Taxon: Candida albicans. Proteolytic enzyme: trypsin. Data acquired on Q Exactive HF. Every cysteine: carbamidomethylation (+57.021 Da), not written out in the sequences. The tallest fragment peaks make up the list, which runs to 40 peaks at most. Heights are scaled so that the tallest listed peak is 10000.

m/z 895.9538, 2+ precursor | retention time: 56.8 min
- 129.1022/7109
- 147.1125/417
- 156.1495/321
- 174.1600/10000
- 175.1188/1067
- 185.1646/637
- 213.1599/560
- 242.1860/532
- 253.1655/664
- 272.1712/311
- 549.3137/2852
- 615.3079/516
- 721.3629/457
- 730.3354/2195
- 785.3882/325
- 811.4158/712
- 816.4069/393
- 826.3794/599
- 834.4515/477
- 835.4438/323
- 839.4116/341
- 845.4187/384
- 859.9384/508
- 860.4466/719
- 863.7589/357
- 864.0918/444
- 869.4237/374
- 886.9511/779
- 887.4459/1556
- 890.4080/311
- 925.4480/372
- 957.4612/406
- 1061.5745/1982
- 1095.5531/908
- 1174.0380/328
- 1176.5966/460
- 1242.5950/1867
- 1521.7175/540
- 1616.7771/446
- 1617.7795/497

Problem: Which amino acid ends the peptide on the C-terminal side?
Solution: Arginine (R)

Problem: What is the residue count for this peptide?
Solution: Number of residues: 15.

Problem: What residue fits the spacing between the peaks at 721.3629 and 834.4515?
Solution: Here the gap is 113.0886, a match for leucine or isoleucine (L/I) with its residue mass of 113.0841.

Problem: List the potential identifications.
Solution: IRESEDNILGDNFLR - 0.99

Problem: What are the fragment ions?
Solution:
y1: 175.1188
y4: 549.3137
y6: 721.3629
y7: 834.4515
y9: 1061.5745
y10: 1176.5966
y13: 1521.7175
y14²⁺: 839.4116
b5: 615.3079
b6: 730.3354
b8: 957.4612
b11: 1242.5950
b14: 1616.7771
b2-NH3: 253.1655
prec-H2O²⁺: 886.9511
prec-NH3²⁺: 887.4459
b14 isotope: 1617.7795